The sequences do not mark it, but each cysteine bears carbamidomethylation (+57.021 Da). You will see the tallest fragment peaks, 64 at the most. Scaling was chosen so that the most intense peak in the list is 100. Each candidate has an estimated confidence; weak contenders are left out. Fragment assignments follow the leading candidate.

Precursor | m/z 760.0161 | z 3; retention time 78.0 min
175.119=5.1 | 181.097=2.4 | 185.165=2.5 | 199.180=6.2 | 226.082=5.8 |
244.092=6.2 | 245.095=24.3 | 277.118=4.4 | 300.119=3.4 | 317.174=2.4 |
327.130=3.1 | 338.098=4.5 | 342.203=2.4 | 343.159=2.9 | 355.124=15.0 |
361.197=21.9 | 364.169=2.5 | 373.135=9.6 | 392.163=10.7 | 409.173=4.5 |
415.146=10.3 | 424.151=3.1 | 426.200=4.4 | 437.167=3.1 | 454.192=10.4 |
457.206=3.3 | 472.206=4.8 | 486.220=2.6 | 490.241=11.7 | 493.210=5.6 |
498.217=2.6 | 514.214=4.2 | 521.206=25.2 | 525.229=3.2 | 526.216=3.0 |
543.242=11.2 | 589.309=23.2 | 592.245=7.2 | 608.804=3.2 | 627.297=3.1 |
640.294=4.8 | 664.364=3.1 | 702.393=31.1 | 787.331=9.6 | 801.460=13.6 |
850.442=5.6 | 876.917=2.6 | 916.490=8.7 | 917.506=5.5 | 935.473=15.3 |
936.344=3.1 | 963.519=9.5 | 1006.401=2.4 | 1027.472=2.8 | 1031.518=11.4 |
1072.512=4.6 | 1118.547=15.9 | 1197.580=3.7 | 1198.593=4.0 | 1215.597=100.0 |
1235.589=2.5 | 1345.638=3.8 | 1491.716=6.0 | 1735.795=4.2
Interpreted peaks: {"y_1": 175.12, "y_2": 361.20, "y_3": 490.24, "y_4": 589.31, "y_5": 702.39, "y_6": 801.46, "y_7": 916.49, "y_8": 1031.52, "y_9": 1118.55, "y_10": 1215.60, "y_12": 1491.72, "y_14": 1735.80, "b_2": 244.09, "b_3": 373.14, "b_4": 472.21, "b_5": 543.24, "b_6": 640.29, "b_7": 787.33, "y_10-H2O": 1197.58, "b_2-H2O": 226.08, "b_3-H2O": 355.12, "b_4-H2O": 454.19, "b_5-H2O": 525.23, "b_5-NH3": 526.22, "int PM(+15.99)": 245.10, "int FE": 277.12, "int PSD": 300.12, "int IVE": 342.20, "int NEV": 343.16, "int PM(+15.99)F": 392.16, "int PSDD": 415.15, "int M(+15.99)FE": 424.15, "int PSDDV": 514.21, "int PM(+15.99)FE": 521.21, "int PSDDVI": 627.30, "y_10-H2O M+1": 1198.59}
What it could be:
1) ENEVAPM(+15.99)FEPSDDVIVEWR, probability 0.99
Molecular formula: C100H148N24O35S | Monoisotopic mass: 2277.0260 Da | Precursor mass error: +0.2 ppm | Intensity explained: 78% | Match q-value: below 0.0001 | Order taken from the database: E1-N2, F8-E9

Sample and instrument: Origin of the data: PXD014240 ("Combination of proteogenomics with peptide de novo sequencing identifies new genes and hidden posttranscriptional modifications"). Species of origin: Sordaria macrospora. Digestion of the proteins employed trypsin.